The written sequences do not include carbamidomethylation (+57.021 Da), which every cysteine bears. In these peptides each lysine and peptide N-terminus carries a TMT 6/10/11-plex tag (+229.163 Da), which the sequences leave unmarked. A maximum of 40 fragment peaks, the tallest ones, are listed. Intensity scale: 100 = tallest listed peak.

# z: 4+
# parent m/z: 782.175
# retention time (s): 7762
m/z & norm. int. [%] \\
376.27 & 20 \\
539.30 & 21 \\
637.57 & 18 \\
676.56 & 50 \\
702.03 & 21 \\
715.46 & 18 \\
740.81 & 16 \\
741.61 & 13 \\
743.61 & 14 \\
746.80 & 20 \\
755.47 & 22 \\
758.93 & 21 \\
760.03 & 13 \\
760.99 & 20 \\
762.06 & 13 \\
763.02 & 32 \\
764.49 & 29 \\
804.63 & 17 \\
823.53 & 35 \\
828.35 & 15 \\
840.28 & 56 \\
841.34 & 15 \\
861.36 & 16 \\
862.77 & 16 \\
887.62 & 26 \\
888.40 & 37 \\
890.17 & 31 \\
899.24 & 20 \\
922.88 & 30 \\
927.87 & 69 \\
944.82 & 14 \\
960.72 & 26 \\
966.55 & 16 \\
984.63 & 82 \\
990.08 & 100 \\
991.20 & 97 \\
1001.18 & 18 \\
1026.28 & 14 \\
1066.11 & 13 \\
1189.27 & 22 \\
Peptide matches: {"DLWASKNENEEILERPAQLANAR": "99%"}
Modified residues: only the fixed ones
Theoretical neutral mass: 3124.6671 Da
Bond coverage: 14 of 22
Source protein: LIM domain and actin-binding protein 1 (LIMA1, Q9UHB6)
Position in protein: 463-485
Neutral mass: 3124.671 Da
Stretches of unproven order: S5-N7, E14-R15, A17-A20, N21-R23
Labelled peaks: 637.57 is b7(2+), 676.56 is y12(2+), 702.03 is b8(2+), 715.46 is b4, 740.81 is y13(2+), 743.61 is y7, 758.93 is b9(2+), 763.02 is b15(3+), 804.63 is y19(3+), 823.53 is b10(2+), 828.35 is y20(3+), 840.28 is y8, 841.34 is y8 isotope, 862.77 is y15(2+), 888.40 is b11(2+), 890.17 is y21(3+), 922.88 is b20(3+), 927.87 is y22(3+), 944.82 is b12(2+), 1001.18 is b13(2+)

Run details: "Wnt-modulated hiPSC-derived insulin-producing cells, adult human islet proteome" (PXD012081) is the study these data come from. The sample under study is from Homo sapiens. Experimental condition: run type: fraction series; material: hiPSC-derived pancreatic endocrine cells and adult pancreatic islets (mixed in TMT pool); extract: basic pH reversed-phase peptide fraction. Proteolysis: trypsin. The spectra come from Orbitrap Fusion, and fragmentation was by CID. Expect fragment mass errors of up to 0.5 m/z.